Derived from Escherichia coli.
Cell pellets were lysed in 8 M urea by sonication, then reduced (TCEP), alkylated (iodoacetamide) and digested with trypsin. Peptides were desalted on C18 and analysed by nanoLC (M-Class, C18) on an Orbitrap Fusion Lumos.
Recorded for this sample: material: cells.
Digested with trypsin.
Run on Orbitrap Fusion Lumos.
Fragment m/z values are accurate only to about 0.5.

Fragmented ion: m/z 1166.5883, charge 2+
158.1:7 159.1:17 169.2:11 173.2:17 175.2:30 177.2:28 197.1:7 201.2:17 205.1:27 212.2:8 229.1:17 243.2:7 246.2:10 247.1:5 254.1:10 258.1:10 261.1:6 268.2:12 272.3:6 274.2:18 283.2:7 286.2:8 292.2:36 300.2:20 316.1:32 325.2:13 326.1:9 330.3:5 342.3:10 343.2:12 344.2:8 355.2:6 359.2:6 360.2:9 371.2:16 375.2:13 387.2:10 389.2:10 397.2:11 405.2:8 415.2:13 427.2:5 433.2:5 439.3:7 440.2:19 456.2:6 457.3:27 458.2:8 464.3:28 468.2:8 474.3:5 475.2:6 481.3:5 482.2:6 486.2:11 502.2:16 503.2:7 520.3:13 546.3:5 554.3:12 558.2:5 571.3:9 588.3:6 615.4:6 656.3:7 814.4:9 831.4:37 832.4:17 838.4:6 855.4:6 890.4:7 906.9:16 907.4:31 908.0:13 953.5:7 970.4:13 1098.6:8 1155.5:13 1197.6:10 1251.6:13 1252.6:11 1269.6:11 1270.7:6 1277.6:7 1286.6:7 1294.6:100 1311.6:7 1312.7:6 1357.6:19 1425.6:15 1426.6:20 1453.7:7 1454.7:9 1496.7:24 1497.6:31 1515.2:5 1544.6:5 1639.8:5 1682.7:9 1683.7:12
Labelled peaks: 175.2 -> y1; 246.2 -> y2; 360.2 -> y3; 457.3 -> y4; 571.3 -> y5; 831.4 -> y7; 1311.6 -> y11; 656.3 -> y11++; 907.4 -> y15++; 205.1 -> b2; 292.2 -> b3; 405.2 -> b4; 520.3 -> b5; 890.4 -> b8; 158.1 -> y1-NH3; 229.1 -> y2-NH3; 342.3 -> y3-H2O; 343.2 -> y3-NH3; 439.3 -> y4-H2O; 440.2 -> y4-NH3; 554.3 -> y5-NH3; 814.4 -> y7-NH3; 970.4 -> y8-NH3; 1098.6 -> y9-NH3; 1294.6 -> y11-NH3; 274.2 -> b3-H2O; 387.2 -> b4-H2O; 502.2 -> b5-H2O; 615.4 -> b6-H2O; 177.2 -> a2; 159.1 -> imm W; 458.2 -> y4 13C; 503.2 -> b5-H2O 13C; 832.4 -> y7 13C; 1312.7 -> y11 13C
Peptide call: GFSIDLWAMPVQRPYNPNAR
Match confidence: confident
Alternative assignments: none close
Molecular formula: C106H158N30O28S; Monoisotopic mass: 2331.1583 Da; Error: +1.6 ppm; Share of listed intensity explained: 47%; Bond coverage: 12 of 19; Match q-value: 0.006; From protein: Dipeptide-binding protein (dppA, P23847); Organism: Escherichia coli; Precursor neutral mass: 2331.162 Da; Order not fixed by the main ion series: G1-F2, L6-A8, P10-R13, P14-Y15